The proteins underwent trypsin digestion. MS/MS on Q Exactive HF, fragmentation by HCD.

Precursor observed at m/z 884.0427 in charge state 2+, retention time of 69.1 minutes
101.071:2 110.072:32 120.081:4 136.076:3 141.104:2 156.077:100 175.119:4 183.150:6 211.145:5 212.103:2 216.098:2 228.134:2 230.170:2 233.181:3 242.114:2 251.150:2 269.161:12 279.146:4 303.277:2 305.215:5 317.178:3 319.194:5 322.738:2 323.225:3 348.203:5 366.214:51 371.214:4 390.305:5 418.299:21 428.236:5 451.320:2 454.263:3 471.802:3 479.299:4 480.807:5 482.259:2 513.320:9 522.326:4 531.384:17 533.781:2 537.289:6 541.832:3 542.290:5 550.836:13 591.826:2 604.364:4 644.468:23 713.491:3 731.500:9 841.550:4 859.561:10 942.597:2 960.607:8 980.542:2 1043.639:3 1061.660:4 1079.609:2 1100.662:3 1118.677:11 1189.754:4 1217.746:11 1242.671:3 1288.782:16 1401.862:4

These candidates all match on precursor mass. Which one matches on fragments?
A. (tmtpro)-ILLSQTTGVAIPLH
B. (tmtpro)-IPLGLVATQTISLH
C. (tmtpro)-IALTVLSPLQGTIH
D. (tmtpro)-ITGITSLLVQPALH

A, namely (tmtpro)-ILLSQTTGVAIPLH. In terms of matched b and y ions, the counts are 15 for A, 3 for B, 3 for C and 3 for D.

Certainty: 99%
Peak annotations:
156.077  y1
366.214  y3
110.072  imm H
644.468  b3
418.299  b1
531.384  b2
1288.782  b10
269.161  y2
1217.746  b9
1118.677  b8
859.561  b5
731.500  b4
960.607  b6
183.150  int. IP-CO
390.305  a1
211.145  int. IP
348.203  y3-H2O
305.215  whole tag
479.299  y4
1189.754  a9
841.550  b5-H2O
1401.862  b11
1061.660  b7
1100.662  b8-H2O
713.491  b4-H2O
1043.639  b7-H2O
216.098  int. SQ
101.071  imm Q
251.150  y2-H2O
942.597  b6-H2O
228.134  int. GVA